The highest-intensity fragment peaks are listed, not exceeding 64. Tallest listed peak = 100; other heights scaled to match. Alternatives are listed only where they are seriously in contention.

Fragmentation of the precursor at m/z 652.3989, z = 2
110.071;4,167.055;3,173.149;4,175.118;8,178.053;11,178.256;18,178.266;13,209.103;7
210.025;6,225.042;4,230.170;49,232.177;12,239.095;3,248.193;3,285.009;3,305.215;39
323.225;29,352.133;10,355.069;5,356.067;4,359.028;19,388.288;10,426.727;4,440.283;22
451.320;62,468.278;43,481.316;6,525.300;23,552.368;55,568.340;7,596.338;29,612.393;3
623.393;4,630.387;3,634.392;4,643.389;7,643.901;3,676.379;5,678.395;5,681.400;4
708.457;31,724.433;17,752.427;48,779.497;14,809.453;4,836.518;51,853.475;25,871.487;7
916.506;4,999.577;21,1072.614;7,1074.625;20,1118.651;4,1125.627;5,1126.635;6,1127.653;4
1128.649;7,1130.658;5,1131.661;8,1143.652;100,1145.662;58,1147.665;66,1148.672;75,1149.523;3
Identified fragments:
y1: 451.320
y2: 552.368
y6: 836.518
b5: 752.427
b1: 468.278
intact tag: 305.215
y4: 708.457
b3: 596.338
b6: 853.475
b2: 525.300
a1: 440.283
a5: 724.433
y5: 779.497
p-18^2+: 643.389
a3: 568.340
Best hit: [+304.2071]-YGAGVTK[+304.2071]
Conf.: 0.98
Modified residues: a TMTpro tag on the N-terminus and a TMTpro tag on K7; Precursor mass error: +3.0 ppm; Explained intensity: 41%; Backbone bonds with an ion: 5 of 6; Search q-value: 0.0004; Source protein: Hydroxyacid-oxoacid transhydrogenase, mitochondrial (Adhfe1, Q8R0N6); Residues: 54-60; Protein's organism: Mus musculus; Order not fixed by the main ion series: G4-V5

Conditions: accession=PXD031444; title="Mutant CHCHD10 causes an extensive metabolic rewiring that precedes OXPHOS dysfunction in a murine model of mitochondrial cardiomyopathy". Organism(s): Mus musculus. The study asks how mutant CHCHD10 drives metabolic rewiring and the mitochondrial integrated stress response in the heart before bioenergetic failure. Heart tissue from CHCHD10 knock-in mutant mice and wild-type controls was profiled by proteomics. Conditions of this sample: material: heart. Enzyme: trypsin. Mass spectrometer Orbitrap Fusion Lumos, fragmentation HCD.